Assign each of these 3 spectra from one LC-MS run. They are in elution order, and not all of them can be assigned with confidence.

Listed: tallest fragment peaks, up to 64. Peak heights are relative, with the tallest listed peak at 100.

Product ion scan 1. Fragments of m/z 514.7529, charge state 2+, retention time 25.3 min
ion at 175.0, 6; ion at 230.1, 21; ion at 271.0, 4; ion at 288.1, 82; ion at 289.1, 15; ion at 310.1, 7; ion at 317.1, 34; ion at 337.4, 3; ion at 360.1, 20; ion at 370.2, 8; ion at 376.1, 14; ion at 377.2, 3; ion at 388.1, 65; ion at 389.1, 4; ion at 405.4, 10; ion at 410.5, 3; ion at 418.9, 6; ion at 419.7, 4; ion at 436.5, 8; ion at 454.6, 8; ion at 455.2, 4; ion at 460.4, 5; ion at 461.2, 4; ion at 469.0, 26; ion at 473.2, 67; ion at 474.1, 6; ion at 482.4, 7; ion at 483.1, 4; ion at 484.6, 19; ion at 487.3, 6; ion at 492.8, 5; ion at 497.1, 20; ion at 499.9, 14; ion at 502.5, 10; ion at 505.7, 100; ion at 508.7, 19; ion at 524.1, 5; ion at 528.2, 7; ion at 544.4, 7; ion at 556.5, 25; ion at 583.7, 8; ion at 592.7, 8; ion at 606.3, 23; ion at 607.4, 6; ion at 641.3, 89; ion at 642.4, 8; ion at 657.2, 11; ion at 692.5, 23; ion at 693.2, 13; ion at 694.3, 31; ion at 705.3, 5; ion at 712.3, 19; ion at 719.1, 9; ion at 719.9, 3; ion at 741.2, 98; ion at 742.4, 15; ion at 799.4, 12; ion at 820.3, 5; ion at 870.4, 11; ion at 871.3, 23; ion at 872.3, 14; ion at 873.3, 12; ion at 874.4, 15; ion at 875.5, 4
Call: (+42.01)-WPPC(+57.02)GTLR, probability 40%
Fragment matches:
ion at 175.0, 6 = y1; ion at 230.1, 21 = ?; ion at 271.0, 4 = y2-17; ion at 288.1, 82 = y2; ion at 289.1, 15 = ?; ion at 310.1, 7 = ?; ion at 317.1, 34 = ?; ion at 337.4, 3 = ?; ion at 360.1, 20 = ?; ion at 370.2, 8 = ?; ion at 376.1, 14 = ?; ion at 377.2, 3 = ?; ion at 388.1, 65 = ?; ion at 389.1, 4 = ?; ion at 405.4, 10 = ?; ion at 410.5, 3 = ?; ion at 418.9, 6 = ?; ion at 419.7, 4 = ?; ion at 436.5, 8 = ?; ion at 454.6, 8 = ?; ion at 455.2, 4 = ?; ion at 460.4, 5 = ?; ion at 461.2, 4 = ?; ion at 469.0, 26 = ?; ion at 473.2, 67 = ?; ion at 474.1, 6 = ?; ion at 482.4, 7 = ?; ion at 483.1, 4 = ?; ion at 484.6, 19 = ?; ion at 487.3, 6 = ?; ion at 492.8, 5 = ?; ion at 497.1, 20 = ?; ion at 499.9, 14 = ?; ion at 502.5, 10 = ?; ion at 505.7, 100 = prec-18^2; ion at 508.7, 19 = ?; ion at 524.1, 5 = ?; ion at 528.2, 7 = ?; ion at 544.4, 7 = ?; ion at 556.5, 25 = ?; ion at 583.7, 8 = ?; ion at 592.7, 8 = ?; ion at 606.3, 23 = y5; ion at 607.4, 6 = y5+i; ion at 641.3, 89 = ?; ion at 642.4, 8 = ?; ion at 657.2, 11 = ?; ion at 692.5, 23 = ?; ion at 693.2, 13 = ?; ion at 694.3, 31 = ?; ion at 705.3, 5 = ?; ion at 712.3, 19 = ?; ion at 719.1, 9 = ?; ion at 719.9, 3 = ?; ion at 741.2, 98 = b6; ion at 742.4, 15 = b6+i; ion at 799.4, 12 = ?; ion at 820.3, 5 = ?; ion at 870.4, 11 = ?; ion at 871.3, 23 = ?; ion at 872.3, 14 = ?; ion at 873.3, 12 = ?; ion at 874.4, 15 = ?; ion at 875.5, 4 = ?

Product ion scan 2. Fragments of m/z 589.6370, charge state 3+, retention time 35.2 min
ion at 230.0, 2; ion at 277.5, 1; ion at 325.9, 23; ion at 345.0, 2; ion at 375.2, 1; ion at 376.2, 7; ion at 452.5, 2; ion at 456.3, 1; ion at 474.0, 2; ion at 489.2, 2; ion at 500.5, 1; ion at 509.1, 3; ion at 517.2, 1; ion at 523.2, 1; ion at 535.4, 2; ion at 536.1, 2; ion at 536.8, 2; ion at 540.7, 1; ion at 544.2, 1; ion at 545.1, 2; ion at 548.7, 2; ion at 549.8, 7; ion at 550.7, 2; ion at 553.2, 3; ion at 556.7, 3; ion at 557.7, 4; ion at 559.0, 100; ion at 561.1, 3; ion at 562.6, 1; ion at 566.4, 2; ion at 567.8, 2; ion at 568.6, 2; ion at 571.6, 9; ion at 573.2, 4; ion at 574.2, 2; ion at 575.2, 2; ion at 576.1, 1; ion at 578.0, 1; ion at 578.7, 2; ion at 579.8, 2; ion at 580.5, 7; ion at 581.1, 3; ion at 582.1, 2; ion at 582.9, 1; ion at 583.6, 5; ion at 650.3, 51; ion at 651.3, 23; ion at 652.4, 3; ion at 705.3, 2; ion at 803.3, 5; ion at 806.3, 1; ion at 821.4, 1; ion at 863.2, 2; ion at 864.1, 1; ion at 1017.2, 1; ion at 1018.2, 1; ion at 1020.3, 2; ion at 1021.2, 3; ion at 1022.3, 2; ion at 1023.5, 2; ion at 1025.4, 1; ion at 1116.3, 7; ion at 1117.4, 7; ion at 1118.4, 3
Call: no peptide assigned

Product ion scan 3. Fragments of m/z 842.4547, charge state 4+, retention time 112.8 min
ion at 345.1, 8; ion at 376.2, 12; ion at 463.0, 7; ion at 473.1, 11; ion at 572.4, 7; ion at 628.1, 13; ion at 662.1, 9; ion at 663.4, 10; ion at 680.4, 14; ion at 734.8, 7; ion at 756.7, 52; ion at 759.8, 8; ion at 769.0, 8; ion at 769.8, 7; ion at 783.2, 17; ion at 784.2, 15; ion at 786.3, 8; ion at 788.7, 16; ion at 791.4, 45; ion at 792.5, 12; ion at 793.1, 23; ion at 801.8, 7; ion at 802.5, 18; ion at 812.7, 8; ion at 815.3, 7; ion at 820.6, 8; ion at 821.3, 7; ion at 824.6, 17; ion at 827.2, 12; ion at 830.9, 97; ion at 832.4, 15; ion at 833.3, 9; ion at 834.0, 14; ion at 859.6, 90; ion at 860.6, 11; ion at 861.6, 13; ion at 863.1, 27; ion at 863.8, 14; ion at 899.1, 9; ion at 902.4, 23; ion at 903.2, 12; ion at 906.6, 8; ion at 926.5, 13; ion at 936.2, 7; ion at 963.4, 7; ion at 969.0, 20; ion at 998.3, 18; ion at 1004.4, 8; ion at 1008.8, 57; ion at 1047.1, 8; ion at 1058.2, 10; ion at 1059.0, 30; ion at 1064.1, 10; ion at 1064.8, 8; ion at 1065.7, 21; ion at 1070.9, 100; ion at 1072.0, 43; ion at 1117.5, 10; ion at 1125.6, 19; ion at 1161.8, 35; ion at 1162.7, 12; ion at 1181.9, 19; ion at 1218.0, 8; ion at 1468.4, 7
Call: unassigned

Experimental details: Species listed for the study: Homo sapiens and Mus musculus. The study asks how loss or mutation of the proteasome shuttle UBQLN2, linked to familial ALS/FTD, changes the proteome of mouse neural tissue. This dataset is one TMT10-plex of hippocampus from Ubqln2 knockout and wild-type littermate male mice. It was split into 12 high-pH reversed-phase fractions, each analysed by SPS-MS3. Conditions of this sample: material: hippocampus; tmt channels: Ubqln2 knockout and wild type littermates mixed; method: TMT10-plex SPS-MS3, Orbitrap Fusion; fraction: 6. The proteins were cleaved with trypsin. Fragmentation by CID. Fragment masses are of low resolution, good to about 0.5 m/z.